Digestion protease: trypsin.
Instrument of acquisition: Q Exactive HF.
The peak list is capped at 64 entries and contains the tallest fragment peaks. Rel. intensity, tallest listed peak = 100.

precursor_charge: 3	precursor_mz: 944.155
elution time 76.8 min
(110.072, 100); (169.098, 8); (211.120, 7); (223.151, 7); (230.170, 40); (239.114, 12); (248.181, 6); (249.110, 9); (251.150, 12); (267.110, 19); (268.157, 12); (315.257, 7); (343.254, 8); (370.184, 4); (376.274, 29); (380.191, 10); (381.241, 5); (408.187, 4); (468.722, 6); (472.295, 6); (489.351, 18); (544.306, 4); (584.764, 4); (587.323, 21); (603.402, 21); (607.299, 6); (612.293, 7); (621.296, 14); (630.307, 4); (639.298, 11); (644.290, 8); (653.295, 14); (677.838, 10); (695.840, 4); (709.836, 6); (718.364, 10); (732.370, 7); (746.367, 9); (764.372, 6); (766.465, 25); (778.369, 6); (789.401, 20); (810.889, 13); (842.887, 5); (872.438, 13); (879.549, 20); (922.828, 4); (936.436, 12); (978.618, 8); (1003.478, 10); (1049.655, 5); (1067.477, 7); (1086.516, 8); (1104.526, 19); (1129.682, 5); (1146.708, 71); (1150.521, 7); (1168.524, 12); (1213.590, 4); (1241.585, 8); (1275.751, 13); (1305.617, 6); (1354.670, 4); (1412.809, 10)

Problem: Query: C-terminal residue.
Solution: The residue is lysine (K).

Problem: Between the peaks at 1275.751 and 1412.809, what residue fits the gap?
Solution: Measured gap 137.058 versus residue mass 137.059: a match to histidine (H).

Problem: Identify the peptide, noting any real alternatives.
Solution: [+229.1629]-IEDMAM[+15.9949]MTHLHEPAVLYNLK[+229.1629]
Confidence: 99%

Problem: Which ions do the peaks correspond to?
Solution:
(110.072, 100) [immonium H]; (169.098, 8) [int. PA]; (211.120, 7) [int. TH-CO]; (223.151, 7) [unassigned]; (230.170, 40) [cleaved tag]; (239.114, 12) [int. TH]; (248.181, 6) [unassigned]; (249.110, 9) [unassigned]; (251.150, 12) [int. HL]; (267.110, 19) [int. HE]; (268.157, 12) [unassigned]; (315.257, 7) [a1]; (343.254, 8) [b1]; (370.184, 4) [unassigned]; (376.274, 29) [y1]; (380.191, 10) [int. LHE]; (381.241, 5) [unassigned]; (408.187, 4) [unassigned]; (468.722, 6) [unassigned]; (472.295, 6) [b2]; (489.351, 18) [unassigned]; (544.306, 4) [unassigned]; (584.764, 4) [unassigned]; (587.323, 21) [b3]; (603.402, 21) [y3]; (607.299, 6) [unassigned]; (612.293, 7) [unassigned]; (621.296, 14) [unassigned]; (630.307, 4) [unassigned]; (639.298, 11) [unassigned]; (644.290, 8) [b9-H2O^2]; (653.295, 14) [b9^2]; (677.838, 10) [unassigned]; (695.840, 4) [unassigned]; (709.836, 6) [b10^2]; (718.364, 10) [b4]; (732.370, 7) [unassigned]; (746.367, 9) [unassigned]; (764.372, 6) [unassigned]; (766.465, 25) [y4]; (778.369, 6) [b11^2]; (789.401, 20) [b5]; (810.889, 13) [unassigned]; (842.887, 5) [b12^2]; (872.438, 13) [b6-CH4SO]; (879.549, 20) [y5]; (922.828, 4) [precursor-CH4SO^3]; (936.436, 12) [b6]; (978.618, 8) [y6]; (1003.478, 10) [b7-CH4SO]; (1049.655, 5) [y7]; (1067.477, 7) [b7]; (1086.516, 8) [unassigned]; (1104.526, 19) [b8-CH4SO]; (1129.682, 5) [y8-NH3]; (1146.708, 71) [y8]; (1150.521, 7) [b8-H2O]; (1168.524, 12) [b8]; (1213.590, 4) [unassigned]; (1241.585, 8) [b9-CH4SO]; (1275.751, 13) [y9]; (1305.617, 6) [unassigned]; (1354.670, 4) [b10-CH4SO]; (1412.809, 10) [y10]

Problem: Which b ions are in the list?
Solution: b1, b2, b3, b4, b5, b6, b7, b8, b9, b10, b11 and b12.

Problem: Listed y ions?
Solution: y1, y3, y4, y5, y6, y7, y8, y9 and y10.